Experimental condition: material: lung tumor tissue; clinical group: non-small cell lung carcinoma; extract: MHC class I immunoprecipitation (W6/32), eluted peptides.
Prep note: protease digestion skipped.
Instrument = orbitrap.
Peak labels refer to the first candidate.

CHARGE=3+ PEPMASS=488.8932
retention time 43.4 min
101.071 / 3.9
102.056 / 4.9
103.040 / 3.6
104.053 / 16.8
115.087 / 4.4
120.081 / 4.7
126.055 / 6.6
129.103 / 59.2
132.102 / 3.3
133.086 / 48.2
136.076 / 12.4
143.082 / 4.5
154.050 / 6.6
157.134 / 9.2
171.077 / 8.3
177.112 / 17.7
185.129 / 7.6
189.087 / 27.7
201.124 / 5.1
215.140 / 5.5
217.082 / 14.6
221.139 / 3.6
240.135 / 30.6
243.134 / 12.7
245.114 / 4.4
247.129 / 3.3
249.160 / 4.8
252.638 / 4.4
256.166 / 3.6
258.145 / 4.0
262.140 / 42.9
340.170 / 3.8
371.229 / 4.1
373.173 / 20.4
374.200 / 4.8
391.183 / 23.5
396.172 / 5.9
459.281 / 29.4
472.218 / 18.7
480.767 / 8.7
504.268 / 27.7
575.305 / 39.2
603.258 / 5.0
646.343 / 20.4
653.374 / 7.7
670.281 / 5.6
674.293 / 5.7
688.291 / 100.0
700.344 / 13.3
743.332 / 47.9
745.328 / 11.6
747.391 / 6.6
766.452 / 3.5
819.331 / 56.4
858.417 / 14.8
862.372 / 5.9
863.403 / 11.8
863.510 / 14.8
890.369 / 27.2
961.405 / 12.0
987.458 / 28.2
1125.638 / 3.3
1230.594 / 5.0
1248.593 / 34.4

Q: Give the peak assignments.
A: y2 +KD (262.140); y3 +E (391.183); y4 +L (504.268); y4++ (252.638); y5 +A (575.305); y6 +A (646.343); y11 (1248.593); b2 +SE (217.082); b6 (688.291); b7 +M (819.331); b8 +A (890.369); b9 +A (961.405); y2-NH3 (245.114); y3-H2O (373.173); b6-H2O (670.281); a2 (189.087); a8 (862.372); int AA-CO (115.087); int AA (143.082); int AL-CO (157.134); int AL (185.129); int LE-CO (215.140); int EK-H2O (240.135); int LE (243.134); int AAL (256.166); int EK (258.145); int LEK (371.229); int ARED (472.218); imm E (102.056); imm M (104.053)

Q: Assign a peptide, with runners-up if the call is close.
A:
1. SEAREDMAALEKD (99%)